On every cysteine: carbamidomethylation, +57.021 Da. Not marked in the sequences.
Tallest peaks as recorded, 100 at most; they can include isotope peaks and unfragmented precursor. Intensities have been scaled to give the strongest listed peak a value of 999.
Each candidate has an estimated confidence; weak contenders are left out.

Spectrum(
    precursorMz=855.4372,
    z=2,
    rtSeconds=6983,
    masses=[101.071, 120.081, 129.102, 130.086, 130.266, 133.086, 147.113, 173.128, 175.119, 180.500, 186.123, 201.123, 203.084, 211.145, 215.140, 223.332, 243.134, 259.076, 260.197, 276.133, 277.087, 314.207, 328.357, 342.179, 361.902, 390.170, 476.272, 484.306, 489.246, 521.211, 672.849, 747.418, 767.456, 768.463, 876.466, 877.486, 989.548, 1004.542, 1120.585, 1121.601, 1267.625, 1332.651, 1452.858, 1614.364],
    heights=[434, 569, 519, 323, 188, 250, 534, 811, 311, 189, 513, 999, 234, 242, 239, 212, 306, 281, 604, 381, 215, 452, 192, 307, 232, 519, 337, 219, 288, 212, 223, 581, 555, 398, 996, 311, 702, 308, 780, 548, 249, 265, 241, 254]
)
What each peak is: y1 +K at 147.11, y2 +I at 260.20, y4 +TD at 476.27, y7 +SAL at 747.42, y8 +E at 876.47, y9 +L at 989.55, y10 +M at 1120.59, y11 +M(+15.99) at 1267.63, b2 +SL at 201.12, b3 +L at 314.21, y1-H2O at 129.10, y1-NH3 at 130.09, a2 at 173.13, internal LT at 215.14, internal LE at 243.13, internal EM(+15.99)-H2O at 259.08, internal EM(+15.99) at 277.09, internal LEM(+15.99) at 390.17, internal LEM(+15.99)M at 521.21
Proposed peptides:
1) SLLEM(+15.99)MLESALTDIK, probability 0.95
Calculated monoisotopic mass: 1708.8627 Da; Intensity explained: 55%; Bond coverage: 10 of 14; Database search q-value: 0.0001; Protein's organism: Homo sapiens; Order not shown by the fragments: S1-L2, S9-L11, T12-D13

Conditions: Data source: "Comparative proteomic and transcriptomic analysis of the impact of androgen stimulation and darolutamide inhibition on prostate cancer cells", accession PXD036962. The sample material stems from Homo sapiens. Conditions of this sample: strain: VCaP; material: prostate cancer cell line. For digestion, trypsin was used. Data were collected with HCD fragmentation on Q Exactive Plus.